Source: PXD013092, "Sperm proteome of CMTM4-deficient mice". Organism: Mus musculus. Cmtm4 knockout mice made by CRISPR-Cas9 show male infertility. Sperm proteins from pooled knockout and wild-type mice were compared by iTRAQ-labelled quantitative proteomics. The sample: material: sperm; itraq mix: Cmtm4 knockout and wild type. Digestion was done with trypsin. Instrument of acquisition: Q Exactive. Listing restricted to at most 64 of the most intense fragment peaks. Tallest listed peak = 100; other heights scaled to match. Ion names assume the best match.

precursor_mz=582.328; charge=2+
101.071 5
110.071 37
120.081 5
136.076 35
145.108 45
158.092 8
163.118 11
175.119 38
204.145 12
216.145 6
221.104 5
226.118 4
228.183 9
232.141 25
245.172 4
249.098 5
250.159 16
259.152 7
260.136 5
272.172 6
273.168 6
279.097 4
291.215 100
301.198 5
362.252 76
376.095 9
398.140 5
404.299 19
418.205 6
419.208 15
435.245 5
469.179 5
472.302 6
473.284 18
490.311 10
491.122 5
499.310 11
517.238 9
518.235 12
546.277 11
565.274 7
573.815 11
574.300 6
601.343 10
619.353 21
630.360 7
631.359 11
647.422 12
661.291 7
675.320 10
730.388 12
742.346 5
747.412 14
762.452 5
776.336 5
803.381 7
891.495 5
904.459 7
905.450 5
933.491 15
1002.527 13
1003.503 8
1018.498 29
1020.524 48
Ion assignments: {"291.215": "y1", "404.299": "y2", "647.422": "y5", "762.452": "y6", "891.495": "y7", "273.168": "b1", "517.238": "b3", "661.291": "b5", "742.346": "b6-H2O", "245.172": "a1", "573.815": "prec-NH3++", "101.071": "imm(Q)", "145.108": "cleaved tag"}
Proposed peptide: [iTRAQ4plex]-QEDGSVLK[iTRAQ4plex]
ID confidence: high
Modified residues: an iTRAQ 4-plex tag on the N-terminus and an iTRAQ 4-plex tag on K8 | Chemical formula: C44[13C]6H86N12[15N]2O17 | Monoisotopic mass: 1162.6437 Da | Intensity explained: 26% | Backbone bonds with an ion: 6 of 7 | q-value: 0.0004 | Protein: Protein-glutamine gamma-glutamyltransferase 2 (Tgm2, P21981) | Species: Mus musculus | Neutral mass: 1162.641 Da | Order not shown by the fragments: G4-S5